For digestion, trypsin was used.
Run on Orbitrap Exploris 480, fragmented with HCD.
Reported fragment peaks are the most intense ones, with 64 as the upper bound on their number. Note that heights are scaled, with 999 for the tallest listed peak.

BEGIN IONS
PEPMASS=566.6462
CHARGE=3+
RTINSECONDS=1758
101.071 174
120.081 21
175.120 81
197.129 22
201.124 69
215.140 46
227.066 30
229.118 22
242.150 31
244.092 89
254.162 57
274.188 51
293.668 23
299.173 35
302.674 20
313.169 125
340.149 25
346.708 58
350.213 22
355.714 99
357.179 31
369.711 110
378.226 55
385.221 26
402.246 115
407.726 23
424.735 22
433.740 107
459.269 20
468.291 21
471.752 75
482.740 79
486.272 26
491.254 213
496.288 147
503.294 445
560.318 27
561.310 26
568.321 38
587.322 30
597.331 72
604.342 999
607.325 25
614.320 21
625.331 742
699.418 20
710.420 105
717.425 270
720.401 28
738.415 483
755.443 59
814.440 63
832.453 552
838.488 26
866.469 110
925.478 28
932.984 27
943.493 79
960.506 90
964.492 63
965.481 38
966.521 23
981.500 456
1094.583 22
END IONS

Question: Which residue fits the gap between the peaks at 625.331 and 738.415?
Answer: The gap is 113.084, which matches leucine or isoleucine (L/I), residue mass 113.084.

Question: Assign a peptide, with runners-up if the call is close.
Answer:
- PRLEELQDLTTQVR, high, 99%

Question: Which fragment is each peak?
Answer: 175.120 -> y1+; 274.188 -> y2+; 402.246 -> y3+; 503.294 -> y4+; 604.342 -> y5+; 302.674 -> y5++; 717.425 -> y6+; 832.453 -> y7+; 960.506 -> y8+; 254.162 -> b2+; 496.288 -> b4+; 625.331 -> b5+; 313.169 -> b5++; 738.415 -> b6+; 369.711 -> b6++; 866.469 -> b7+; 433.740 -> b7++; 981.500 -> b8+; 491.254 -> b8++; 1094.583 -> b9+; 385.221 -> y3-NH3+; 486.272 -> y4-NH3+; 293.668 -> y5-H2O++; 699.418 -> y6-H2O+; 814.440 -> y7-H2O+; 407.726 -> y7-H2O++; 943.493 -> y8-NH3+; 471.752 -> y8-H2O++; 607.325 -> b5-H2O+; 720.401 -> b6-H2O+; 424.735 -> b7-H2O++; 482.740 -> b8-NH3++; 468.291 -> a4+; 710.420 -> a6+; 197.129 -> internal-LT-H2O; 201.124 -> internal-DL-CO; 215.140 -> internal-LT; 229.118 -> internal-DL; 242.150 -> internal-LQ; 244.092 -> internal-QD; 357.179 -> internal-LQD; 101.071 -> imm. Q

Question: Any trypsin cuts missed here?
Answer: 1 in total, after R2.

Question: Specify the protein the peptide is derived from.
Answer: Transketolase (Celly_0398, F0RIA7, Cellulophaga lytica), residues 2 to 15.

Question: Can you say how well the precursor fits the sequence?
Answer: The m/z should be 566.6442 in theory, so the error is +3.5 ppm.